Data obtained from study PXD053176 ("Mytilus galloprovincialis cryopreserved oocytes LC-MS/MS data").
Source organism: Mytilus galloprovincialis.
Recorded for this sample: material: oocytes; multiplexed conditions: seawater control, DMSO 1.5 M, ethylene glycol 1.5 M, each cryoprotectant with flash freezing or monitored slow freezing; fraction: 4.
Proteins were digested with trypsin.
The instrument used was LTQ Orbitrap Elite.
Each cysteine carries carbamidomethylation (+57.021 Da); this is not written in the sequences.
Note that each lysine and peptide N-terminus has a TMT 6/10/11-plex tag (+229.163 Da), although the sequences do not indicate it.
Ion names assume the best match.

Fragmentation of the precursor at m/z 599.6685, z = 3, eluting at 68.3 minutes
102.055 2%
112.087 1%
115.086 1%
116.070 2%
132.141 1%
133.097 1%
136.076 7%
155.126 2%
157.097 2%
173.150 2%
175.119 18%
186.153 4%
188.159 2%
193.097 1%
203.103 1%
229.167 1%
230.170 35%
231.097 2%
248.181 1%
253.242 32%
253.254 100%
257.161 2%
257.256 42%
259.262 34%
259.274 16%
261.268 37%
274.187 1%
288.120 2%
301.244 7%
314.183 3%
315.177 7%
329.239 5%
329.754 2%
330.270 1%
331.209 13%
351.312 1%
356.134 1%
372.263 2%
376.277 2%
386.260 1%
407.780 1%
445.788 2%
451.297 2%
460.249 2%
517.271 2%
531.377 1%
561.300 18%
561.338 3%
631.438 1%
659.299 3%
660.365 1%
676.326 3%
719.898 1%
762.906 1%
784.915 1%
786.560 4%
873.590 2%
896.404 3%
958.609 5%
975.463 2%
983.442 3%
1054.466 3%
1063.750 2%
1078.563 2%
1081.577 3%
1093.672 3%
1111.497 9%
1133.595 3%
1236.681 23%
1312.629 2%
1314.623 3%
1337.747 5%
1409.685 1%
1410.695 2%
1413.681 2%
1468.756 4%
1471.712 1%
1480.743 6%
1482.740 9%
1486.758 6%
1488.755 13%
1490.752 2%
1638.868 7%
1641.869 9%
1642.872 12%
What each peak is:
immonium E	102.055
immonium R-NH3	112.087
immonium Y	136.076
y1	175.119
intact tag	230.170
y2-NH3	257.161
y2	274.187
int(TEG)	288.120
a1	301.244
y3-NH3	314.183
b1	329.239
y3	331.209
b3(2+)	372.263
b4(2+)	407.780
b5(2+)	451.297
y4	460.249
y5	561.300
b7(2+)	561.338
y6-NH3	659.299
b9-H2O(2+)	660.365
y6	676.326
y8	896.404
b6	958.609
y9	983.442
y10	1054.466
y11	1111.497
b9	1337.747
y12	1468.756
Ranked matches:
1. VKGASGYDTEGVR, 99%
Elemental formula: C72[13C]8H131N19[15N]2O25
Theoretical neutral mass: 1795.9834 Da
Matched intensity: 27%
Source protein: DNA replication licensing factor MCM6 (MGAL_10B011533, A0A8B6CMK8)
Neutral mass: 1795.984 Da
Stretches of unproven order: none